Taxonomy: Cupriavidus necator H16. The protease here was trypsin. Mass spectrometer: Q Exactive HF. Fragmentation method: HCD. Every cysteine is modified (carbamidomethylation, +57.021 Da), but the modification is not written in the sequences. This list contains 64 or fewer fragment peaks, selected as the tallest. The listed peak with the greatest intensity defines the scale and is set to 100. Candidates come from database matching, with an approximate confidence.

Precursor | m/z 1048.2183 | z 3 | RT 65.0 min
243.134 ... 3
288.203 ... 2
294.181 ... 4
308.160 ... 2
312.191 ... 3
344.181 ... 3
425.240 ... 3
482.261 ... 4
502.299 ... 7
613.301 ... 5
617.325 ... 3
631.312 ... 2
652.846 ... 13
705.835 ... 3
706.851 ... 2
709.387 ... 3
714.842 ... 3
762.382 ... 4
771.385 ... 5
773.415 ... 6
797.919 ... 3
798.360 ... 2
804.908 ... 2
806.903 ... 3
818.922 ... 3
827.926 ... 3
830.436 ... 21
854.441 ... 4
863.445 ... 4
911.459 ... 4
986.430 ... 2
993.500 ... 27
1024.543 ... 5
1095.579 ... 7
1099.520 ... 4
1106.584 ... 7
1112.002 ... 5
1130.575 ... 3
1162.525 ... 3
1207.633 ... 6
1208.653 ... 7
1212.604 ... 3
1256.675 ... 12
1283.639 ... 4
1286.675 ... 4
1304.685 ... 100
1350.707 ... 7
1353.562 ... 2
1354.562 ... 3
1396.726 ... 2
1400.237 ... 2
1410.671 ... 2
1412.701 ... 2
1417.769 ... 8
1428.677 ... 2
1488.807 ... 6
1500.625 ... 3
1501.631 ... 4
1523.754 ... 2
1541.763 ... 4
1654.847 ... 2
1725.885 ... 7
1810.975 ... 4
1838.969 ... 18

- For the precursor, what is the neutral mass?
  It is 3141.633 Da, since (m/z − 1.00728) × 3 gives that value.

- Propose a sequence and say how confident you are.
  ELTVGMPQTERDALLALPTLYGGVDVIDR
Reliability: 99%

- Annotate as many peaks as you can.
  243.134 b2+, 294.181 LPT-H2O internal, 312.191 LPT internal, 344.181 b3+, 425.240 b4-H2O+, 482.261 b5-H2O+, 502.299 y4+, 613.301 b6-H2O+, 617.325 y5+, 631.312 b6+, 652.846 y12++, 705.835 b13-H2O++, 709.387 y13++, 714.842 b13++, 762.382 b14-H2O++, 771.385 b14++, 773.415 y7+, 818.922 b15-H2O++, 827.926 b15++, 830.436 y8+, 854.441 b16-H2O++, 863.445 b16++, 993.500 y9+, 1106.584 y10+, 1207.633 y11+, 1256.675 y23++, 1286.675 y12-H2O+, 1304.685 y12+, 1350.707 y25++, 1400.237 y26++, 1410.671 b13-H2O+, 1417.769 y13+, 1428.677 b13+, 1488.807 y14+, 1523.754 b14-H2O+, 1541.763 b14+, 1654.847 b15+, 1725.885 b16+, 1810.975 a17+, 1838.969 b17+

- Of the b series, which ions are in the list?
  b2, b3, b6, b13, b14, b15, b16 and b17.

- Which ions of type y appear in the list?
  y4, y5, y7, y8, y9, y10, y11, y12, y13, y14, y23, y25 and y26.

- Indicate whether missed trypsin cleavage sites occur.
  1: after R11.